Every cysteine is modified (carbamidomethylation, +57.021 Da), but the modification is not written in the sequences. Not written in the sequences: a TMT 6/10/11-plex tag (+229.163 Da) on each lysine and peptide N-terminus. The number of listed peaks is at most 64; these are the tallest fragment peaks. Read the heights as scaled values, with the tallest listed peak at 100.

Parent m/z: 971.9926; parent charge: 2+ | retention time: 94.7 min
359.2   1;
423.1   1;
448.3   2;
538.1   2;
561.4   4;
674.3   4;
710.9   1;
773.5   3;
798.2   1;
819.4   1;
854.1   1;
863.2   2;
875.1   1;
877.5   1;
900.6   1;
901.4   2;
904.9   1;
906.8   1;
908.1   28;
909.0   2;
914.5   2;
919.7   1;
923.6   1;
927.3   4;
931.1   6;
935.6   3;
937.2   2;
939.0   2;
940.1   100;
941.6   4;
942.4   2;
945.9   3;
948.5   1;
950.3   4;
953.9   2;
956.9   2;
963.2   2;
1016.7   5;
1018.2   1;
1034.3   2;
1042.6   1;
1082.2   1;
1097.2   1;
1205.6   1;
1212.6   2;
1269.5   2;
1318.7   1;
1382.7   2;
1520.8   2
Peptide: AFLLVQDIM[+15.9949]EDTM[+15.9949]R (strong)
Modifications: oxidation on M9 and oxidation on M13; Calculated mass: 1941.9743 Da; Precursor error: -1.9 ppm; Share of listed intensity explained: 14%; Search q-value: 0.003; From protein: Macrophage colony-stimulating factor 1 (CSF1, P09603); Species: Homo sapiens; Measured neutral mass: 1941.971 Da; Order not fixed by the main ion series: A1-L3, I8-D11, T12-R14
Ion assignments:
359.2   1 = ?;
423.1   1 = ?;
448.3   2 = ?;
538.1   2 = ?;
561.4   4 = b3+;
674.3   4 = b4+;
710.9   1 = ?;
773.5   3 = b5+;
798.2   1 = ?;
819.4   1 = ?;
854.1   1 = ?;
863.2   2 = ?;
875.1   1 = ?;
877.5   1 = ?;
900.6   1 = ?;
901.4   2 = b6+;
904.9   1 = ?;
906.8   1 = ?;
908.1   28 = ?;
909.0   2 = ?;
914.5   2 = ?;
919.7   1 = ?;
923.6   1 = ?;
927.3   4 = y7+;
931.1   6 = ?;
935.6   3 = ?;
937.2   2 = ?;
939.0   2 = ?;
940.1   100 = ?;
941.6   4 = ?;
942.4   2 = ?;
945.9   3 = ?;
948.5   1 = ?;
950.3   4 = ?;
953.9   2 = ?;
956.9   2 = ?;
963.2   2 = prec-H2O++;
1016.7   5 = b7+;
1018.2   1 = ?;
1034.3   2 = ?;
1042.6   1 = ?;
1082.2   1 = ?;
1097.2   1 = ?;
1205.6   1 = ?;
1212.6   2 = ?;
1269.5   2 = y10+;
1318.7   1 = ?;
1382.7   2 = y11+;
1520.8   2 = b11+

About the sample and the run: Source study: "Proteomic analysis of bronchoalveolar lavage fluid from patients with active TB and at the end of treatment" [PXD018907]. Sampled organism(s): Homo sapiens. Sample details: material: bronchoalveolar lavage fluid supernatant; mixed groups: active TB pretreatment and end of treatment in one TMT set; extract: albumin and IgG depleted, C18 StageTip fractionated peptides; fraction: fraction 5. Protease for the digest: trypsin. Acquired on Orbitrap Fusion Lumos with CID. MS2 resolution: low (0.5 m/z tolerance).